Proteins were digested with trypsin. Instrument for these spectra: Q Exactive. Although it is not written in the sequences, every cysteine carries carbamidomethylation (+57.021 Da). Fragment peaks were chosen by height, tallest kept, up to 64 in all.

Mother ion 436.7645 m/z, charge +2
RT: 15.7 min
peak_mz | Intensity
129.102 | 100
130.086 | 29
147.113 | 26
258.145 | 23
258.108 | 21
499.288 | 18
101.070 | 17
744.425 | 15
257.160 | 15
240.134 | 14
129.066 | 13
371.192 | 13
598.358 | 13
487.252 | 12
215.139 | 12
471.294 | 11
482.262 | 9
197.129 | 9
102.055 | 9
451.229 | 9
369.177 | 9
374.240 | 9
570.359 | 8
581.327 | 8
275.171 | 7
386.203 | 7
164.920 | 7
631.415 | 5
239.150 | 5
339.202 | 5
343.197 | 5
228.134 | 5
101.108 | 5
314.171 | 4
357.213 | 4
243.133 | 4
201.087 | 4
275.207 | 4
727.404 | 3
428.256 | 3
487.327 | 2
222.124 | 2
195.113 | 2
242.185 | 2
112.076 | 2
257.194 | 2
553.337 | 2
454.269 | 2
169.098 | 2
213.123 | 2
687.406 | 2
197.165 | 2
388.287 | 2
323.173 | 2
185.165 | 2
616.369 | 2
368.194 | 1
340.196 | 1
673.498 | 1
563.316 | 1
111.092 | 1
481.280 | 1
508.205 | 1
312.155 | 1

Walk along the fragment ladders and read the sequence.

For precursor m/z 436.7645 and charge 2+: neutral mass 871.514 Da.

y ladder, starting at 19.018 for water plus a proton, read from the C-terminus:
y1 147.113: +128.095 = K
y2 275.171: +128.058 = Q
y3 374.240: +99.069 = V
y4 487.327: +113.087 = L/I
y5 616.369: +129.042 = E
y6 687.406: +71.037 = A
y7 744.425: +57.019 = G
From: last y ion; to: whole peptide (MH+); difference: 128.10 = K

In the b series, reading runs from the N-terminus and begins at a proton (1.007):
b(n) 257.160: +256.153 = possibly K + Q (order not shown)
b(n) 386.203: +129.043 = E
b(n) 499.288: +113.085 = L/I
b(n) 598.358: +99.070 = V
End of the b ladder to MH+ - H2O: 256.15 = possibly K + Q (order not shown)

Peptide match KGAEIVQK; calc. mass 871.513 Da. The mass differences alone cannot distinguish L from I.

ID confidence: secure, 99%
Peak assignments: immonium Q at 101.070, a1 at 101.108, immonium E at 102.055, internal GA at 129.066, y1-H2O at 129.102, y1-NH3 at 130.086, y1 at 147.113, b2-NH3 at 169.098, internal AE at 201.087, internal EI-CO at 215.139, internal VQ at 228.134, b3-H2O at 239.150, b3-NH3 at 240.134, internal EI at 243.133, b3 at 257.160, internal GAE at 258.108, y2-NH3 at 258.145, y2 at 275.171, internal AEI at 314.171, y3-NH3 at 357.213, b4-H2O at 368.194, b4-NH3 at 369.177, internal GAEI at 371.192, y3 at 374.240, b4 at 386.203, parent-NH3²⁺ at 428.256, a5 at 471.294, b5-H2O at 481.280, b5-NH3 at 482.262, y4 at 487.327, b5 at 499.288, a6 at 570.359, b6-NH3 at 581.327, b6 at 598.358, y5 at 616.369, y6 at 687.406, y7-NH3 at 727.404, y7 at 744.425